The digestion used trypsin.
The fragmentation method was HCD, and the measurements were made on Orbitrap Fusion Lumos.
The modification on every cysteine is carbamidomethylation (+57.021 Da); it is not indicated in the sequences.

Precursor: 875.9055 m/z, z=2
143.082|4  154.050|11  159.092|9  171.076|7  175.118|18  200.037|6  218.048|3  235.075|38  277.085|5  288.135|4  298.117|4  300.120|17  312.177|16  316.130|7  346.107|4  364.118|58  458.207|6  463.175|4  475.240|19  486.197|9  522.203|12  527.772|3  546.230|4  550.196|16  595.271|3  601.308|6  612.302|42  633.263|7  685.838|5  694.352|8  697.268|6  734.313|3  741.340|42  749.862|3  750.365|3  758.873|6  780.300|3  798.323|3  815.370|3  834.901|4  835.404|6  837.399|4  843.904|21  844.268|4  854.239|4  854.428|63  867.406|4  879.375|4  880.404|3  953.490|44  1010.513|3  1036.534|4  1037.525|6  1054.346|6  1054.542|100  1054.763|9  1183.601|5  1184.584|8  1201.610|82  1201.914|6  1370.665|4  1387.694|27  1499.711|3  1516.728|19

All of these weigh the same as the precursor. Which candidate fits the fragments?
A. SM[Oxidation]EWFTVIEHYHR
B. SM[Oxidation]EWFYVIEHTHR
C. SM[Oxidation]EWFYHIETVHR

Answer: A

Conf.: 99%
Fragment annotation: 159.092 immonium W, 171.076 b2-CH4SO, 175.118 y1, 235.075 b2, 277.085 internal M[Oxidation]E, 288.135 internal EW-CO, 298.117 internal EW-H2O, 300.120 b3-CH4SO, 312.177 y2, 316.130 internal EW, 346.107 b3-H2O, 364.118 b3, 458.207 y3-NH3, 475.240 y3, 486.197 b4-CH4SO, 522.203 a4, 527.772 y8 2+, 550.196 b4, 595.271 y4-NH3, 601.308 y9 2+, 612.302 y4, 633.263 b5-CH4SO, 685.838 y10-NH3 2+, 694.352 y10 2+, 697.268 b5, 734.313 b6-CH4SO, 741.340 y5, 749.862 y11-H2O 2+, 750.365 y11-NH3 2+, 758.873 y11 2+, 780.300 b6-H2O, 798.323 b6, 837.399 y6-NH3, 843.904 precursor-CH4SO 2+, 854.428 y6, 879.375 b7-H2O, 953.490 y7, 1036.534 y8-H2O, 1037.525 y8-NH3, 1054.542 y8, 1183.601 y9-H2O, 1184.584 y9-NH3, 1201.610 y9, 1370.665 y10-NH3, 1387.694 y10, 1499.711 y11-NH3, 1516.728 y11